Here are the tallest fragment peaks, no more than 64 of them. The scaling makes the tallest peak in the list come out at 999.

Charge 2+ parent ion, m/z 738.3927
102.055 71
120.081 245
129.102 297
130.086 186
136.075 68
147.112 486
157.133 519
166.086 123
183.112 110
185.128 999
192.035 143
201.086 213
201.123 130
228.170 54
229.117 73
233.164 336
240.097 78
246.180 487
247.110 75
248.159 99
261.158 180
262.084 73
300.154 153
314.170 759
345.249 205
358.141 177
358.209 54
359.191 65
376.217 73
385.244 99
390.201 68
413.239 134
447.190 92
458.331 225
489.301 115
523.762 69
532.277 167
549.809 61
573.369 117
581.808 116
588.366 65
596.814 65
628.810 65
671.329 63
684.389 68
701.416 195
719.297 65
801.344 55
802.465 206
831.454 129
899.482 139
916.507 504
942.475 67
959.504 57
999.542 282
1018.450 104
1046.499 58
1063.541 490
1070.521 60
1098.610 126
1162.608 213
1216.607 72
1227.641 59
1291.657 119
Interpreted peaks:
- 102.055: imm. E
- 129.102: y1-H2O
- 130.086: y1-NH3
- 147.112: y1
- 157.133: a2
- 185.128: b2
- 201.086: AE internal
- 201.123: EV-CO internal
- 228.170: y2-H2O
- 229.117: EV internal
- 246.180: y2
- 247.110: VM[Oxidation] internal
- 262.084: M[Oxidation]N internal
- 300.154: AEV internal
- 314.170: b3
- 345.249: y3
- 385.244: a4
- 413.239: b4
- 447.190: AEVM[Oxidation] internal
- 458.331: y4
- 523.762: y9-NH3++
- 532.277: y9++
- 549.809: y10-CH4SO++
- 581.808: y10++
- 684.389: y6-NH3
- 701.416: y6
- 802.465: y7
- 899.482: y8-NH3
- 916.507: y8
- 999.542: y9-CH4SO
- 1018.450: b9
- 1063.541: y9
- 1098.610: y10-CH4SO
- 1162.608: y10
- 1291.657: y11
Candidate: IAEVM[Oxidation]NTQDLVVK [firm, 99%]
Monoisotopic mass: 1474.7701 Da; Mass error: +0.5 ppm; Share of listed intensity explained: 74%; Species: Dictyostelium discoideum; Neutral mass: 1474.771 Da

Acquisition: The study's record names Dictyostelium discoideum and Salmonella enterica subsp. enterica serovar Typhimurium str. 14028S. Conditions of this sample: fraction: gel slice 6. Protein cleavage by trypsin. MS2 spectra: HCD, acquired on Q Exactive.